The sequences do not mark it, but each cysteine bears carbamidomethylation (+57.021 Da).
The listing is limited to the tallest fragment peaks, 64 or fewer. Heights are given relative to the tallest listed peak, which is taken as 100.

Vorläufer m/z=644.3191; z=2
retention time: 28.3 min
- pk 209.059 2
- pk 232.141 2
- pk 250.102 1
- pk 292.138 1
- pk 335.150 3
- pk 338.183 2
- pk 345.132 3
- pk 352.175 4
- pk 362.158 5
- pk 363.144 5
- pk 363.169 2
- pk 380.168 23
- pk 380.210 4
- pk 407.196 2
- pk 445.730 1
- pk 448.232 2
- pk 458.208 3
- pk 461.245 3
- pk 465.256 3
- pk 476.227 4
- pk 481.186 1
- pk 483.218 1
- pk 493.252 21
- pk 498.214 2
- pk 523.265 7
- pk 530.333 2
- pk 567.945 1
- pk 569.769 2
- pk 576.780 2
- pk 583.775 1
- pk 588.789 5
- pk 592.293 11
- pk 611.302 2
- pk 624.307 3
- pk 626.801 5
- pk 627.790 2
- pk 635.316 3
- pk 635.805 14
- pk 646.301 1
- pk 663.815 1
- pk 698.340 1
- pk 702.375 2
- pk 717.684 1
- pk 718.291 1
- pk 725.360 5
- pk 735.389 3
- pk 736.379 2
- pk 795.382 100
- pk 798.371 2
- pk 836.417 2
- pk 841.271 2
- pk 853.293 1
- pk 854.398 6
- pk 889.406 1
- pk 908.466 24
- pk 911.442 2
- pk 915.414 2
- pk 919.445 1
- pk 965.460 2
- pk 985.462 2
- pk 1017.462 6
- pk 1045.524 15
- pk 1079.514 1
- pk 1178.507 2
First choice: NQHLPSLCYR, 99%
Modifications: only the fixed ones
Molecular formula: C55H86N18O16S
Calculated monoisotopic mass: 1286.6190 Da
Precursor mass error: +3.6 ppm
Bonds covered: 6 of 9
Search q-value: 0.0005
Order not shown by the fragments: N1-Q2, P5-S6, Y9-R10
Peak labels: 795.382 = y6, 908.466 = y7, 380.168 = b3, 493.252 = b4, 1045.524 = y8, 635.805 = parent-NH3^2+, 523.265 = y8^2+, 362.158 = b3-H2O, 363.144 = b3-NH3, 476.227 = b4-NH3, 352.175 = a3, 465.256 = a4, 458.208 = internal PSLC, 635.316 = parent-H2O^2+, 611.302 = y4, 498.214 = y3, 338.183 = y2, 481.186 = y3-NH3, 445.730 = y7-H2O^2+

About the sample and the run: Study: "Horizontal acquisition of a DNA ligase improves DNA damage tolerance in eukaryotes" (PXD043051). Organism of origin: Adineta vaga. Recorded for this sample: material: whole animal soluble protein extract. For digestion, trypsin was used. Spectra from timsTOF Pro.